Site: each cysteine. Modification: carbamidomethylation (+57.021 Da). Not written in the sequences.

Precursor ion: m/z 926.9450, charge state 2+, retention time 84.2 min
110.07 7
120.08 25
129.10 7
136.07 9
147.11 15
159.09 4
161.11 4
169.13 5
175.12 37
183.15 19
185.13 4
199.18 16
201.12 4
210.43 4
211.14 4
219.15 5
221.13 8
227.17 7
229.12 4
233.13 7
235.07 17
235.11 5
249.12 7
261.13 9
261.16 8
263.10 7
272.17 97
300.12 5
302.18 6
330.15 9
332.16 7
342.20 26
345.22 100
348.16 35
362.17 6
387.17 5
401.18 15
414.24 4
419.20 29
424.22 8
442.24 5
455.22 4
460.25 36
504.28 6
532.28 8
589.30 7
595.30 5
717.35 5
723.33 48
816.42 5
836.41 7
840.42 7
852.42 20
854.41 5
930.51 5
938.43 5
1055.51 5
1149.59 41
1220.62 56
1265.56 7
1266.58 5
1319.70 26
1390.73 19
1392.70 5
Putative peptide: LLDFVDADQLPSDYGGK, probability 90%
Chemical formula: C83H125N19O29; Share of listed intensity explained: 19%; Bonds covered: 8 of 16; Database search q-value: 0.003; From protein: CRAL-TRIO domain-containing protein (PHATRDRAFT_42504, B7FRI5); Species: Phaeodactylum tricornutum; Measured neutral mass: 1851.875 Da; Residues whose order the peaks leave open: F4-V5, D6-Q9, P11-D13
Fragment ions:
110.07 7 ?
120.08 25 imm(F)
129.10 7 y1-H2O
136.07 9 imm(Y)
147.11 15 y1
159.09 4 ?
161.11 4 ?
169.13 5 ?
175.12 37 ?
183.15 19 ?
185.13 4 ?
199.18 16 a2
201.12 4 ?
210.43 4 ?
211.14 4 ?
219.15 5 ?
221.13 8 ?
227.17 7 b2
229.12 4 ?
233.13 7 ?
235.07 17 ?
235.11 5 ?
249.12 7 ?
261.13 9 ?
261.16 8 y3
263.10 7 ?
272.17 97 ?
300.12 5 ?
302.18 6 ?
330.15 9 ?
332.16 7 ?
342.20 26 b3
345.22 100 ?
348.16 35 ?
362.17 6 ?
387.17 5 ?
401.18 15 ?
414.24 4 ?
419.20 29 ?
424.22 8 y4
442.24 5 ?
455.22 4 ?
460.25 36 ?
504.28 6 ?
532.28 8 ?
589.30 7 ?
595.30 5 ?
717.35 5 ?
723.33 48 y7
816.42 5 ?
836.41 7 y8
840.42 7 ?
852.42 20 ?
854.41 5 ?
930.51 5 ?
938.43 5 ?
1055.51 5 ?
1149.59 41 ?
1220.62 56 ?
1265.56 7 y12
1266.58 5 ?
1319.70 26 ?
1390.73 19 ?
1392.70 5 ?

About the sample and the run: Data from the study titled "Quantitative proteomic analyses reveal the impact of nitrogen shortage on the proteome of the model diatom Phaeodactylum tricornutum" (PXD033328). Sampled organism(s): Phaeodactylum tricornutum. Sample details: strain: Pt1 CCMP2561; material: cells; time: 7 days. The proteins had been digested by trypsin. Instrument: Q Exactive HF; fragmentation: HCD.